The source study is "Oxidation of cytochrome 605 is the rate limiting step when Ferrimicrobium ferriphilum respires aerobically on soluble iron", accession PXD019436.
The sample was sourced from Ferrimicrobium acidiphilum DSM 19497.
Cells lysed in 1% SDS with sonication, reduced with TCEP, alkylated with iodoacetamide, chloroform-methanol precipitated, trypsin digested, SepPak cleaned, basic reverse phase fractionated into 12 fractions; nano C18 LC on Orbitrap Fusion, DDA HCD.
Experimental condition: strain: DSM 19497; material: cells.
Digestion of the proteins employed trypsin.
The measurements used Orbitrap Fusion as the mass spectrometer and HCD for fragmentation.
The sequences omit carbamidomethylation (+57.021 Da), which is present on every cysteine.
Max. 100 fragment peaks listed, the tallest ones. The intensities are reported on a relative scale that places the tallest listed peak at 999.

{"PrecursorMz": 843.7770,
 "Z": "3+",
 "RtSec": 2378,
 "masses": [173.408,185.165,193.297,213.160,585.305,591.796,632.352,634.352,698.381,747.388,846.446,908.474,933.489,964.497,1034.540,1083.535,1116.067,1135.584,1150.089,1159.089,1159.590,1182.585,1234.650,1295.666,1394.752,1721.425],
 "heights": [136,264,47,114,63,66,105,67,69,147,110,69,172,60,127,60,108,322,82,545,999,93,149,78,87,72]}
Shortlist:
* VISSSQLGSHWLVTTSVDNMVLR [90%]
Molecular formula: C110H181N31O35S | Precursor mass error: +1.4 ppm | Intensity explained: 85% | Species: Ferrimicrobium acidiphilum | Observed mass: 2528.309 Da
Fragment annotation: y21++ isotope (1159.59), y21++ (1159.09), y10 (1135.58), a2 (185.17), y8 (933.49), y11 (1234.65), y6 (747.39), y9 (1034.54), b2 (213.16), y7 (846.45), y5 (632.35), b11 (1182.59), b13 (1394.75), y21-H2O++ (1150.09), b12 (1295.67), b7-NH3 (698.38), b11++ (591.80), y17++ (964.50)